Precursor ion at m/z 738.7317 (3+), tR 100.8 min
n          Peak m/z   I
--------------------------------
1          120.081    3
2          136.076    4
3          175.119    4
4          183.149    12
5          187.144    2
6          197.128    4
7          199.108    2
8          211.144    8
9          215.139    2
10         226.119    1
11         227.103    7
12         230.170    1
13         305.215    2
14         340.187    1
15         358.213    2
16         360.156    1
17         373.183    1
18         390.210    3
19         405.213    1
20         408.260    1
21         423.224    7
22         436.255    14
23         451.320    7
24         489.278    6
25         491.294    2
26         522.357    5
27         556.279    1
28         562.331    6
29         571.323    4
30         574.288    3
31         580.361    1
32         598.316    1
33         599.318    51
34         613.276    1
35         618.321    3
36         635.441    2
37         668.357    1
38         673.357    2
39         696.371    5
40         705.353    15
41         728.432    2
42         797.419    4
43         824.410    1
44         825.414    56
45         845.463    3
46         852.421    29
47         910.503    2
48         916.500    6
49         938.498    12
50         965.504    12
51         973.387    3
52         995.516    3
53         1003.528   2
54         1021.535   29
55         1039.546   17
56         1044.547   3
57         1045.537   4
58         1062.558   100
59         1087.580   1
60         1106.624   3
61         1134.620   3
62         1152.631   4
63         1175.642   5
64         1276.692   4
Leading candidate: (+304.21)-MYPELTLPLFSEVSQR, probability 99%
Modified residues: a TMTpro tag on the N-terminus
Precursor mass error: +0.3 ppm
Cleavages seen: 14 of 15
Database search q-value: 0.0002
Taxon: Rattus norvegicus
Stretches of unproven order: S14-Q15
Annotated peaks: {"y1": 175.119, "y3": 390.210, "y4": 489.278, "y5": 618.321, "y6": 705.353, "y7": 852.421, "y8": 965.504, "y9": 1062.558, "y10": 1175.642, "y11": 1276.692, "b1": 436.255, "b2": 599.318, "b3": 696.371, "b4": 825.414, "b5": 938.498, "b6": 1039.546, "b7": 1152.631, "y3-NH3": 373.183, "y9-H2O": 1044.547, "y9-NH3": 1045.537, "b6-H2O": 1021.535, "b7-H2O": 1134.620, "a1": 408.260, "a2": 571.323, "a4": 797.419, "a5": 910.503, "internal LP-CO": 183.149, "internal LT-CO": 187.144, "internal LT-H2O": 197.128, "internal PE-CO": 199.108, "internal LP": 211.144, "internal LT": 215.139, "internal PE": 227.103, "internal PEL": 340.187, "internal PLF": 358.213, "internal PLFSE": 574.288, "internal PLFSEV": 673.357, "immonium F": 120.081, "immonium Y": 136.076, "cleaved tag": 305.215}

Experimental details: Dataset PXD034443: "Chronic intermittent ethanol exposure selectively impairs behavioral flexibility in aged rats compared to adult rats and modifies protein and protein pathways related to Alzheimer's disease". The biological material was derived from Rattus norvegicus. Recorded for this sample: material: hippocampus; time: young adult (8 weeks old at start); tmt mix: ethanol gavage and water gavage rats; fraction: 12. The proteins underwent trypsin digestion. Spectrometer: Q Exactive HF.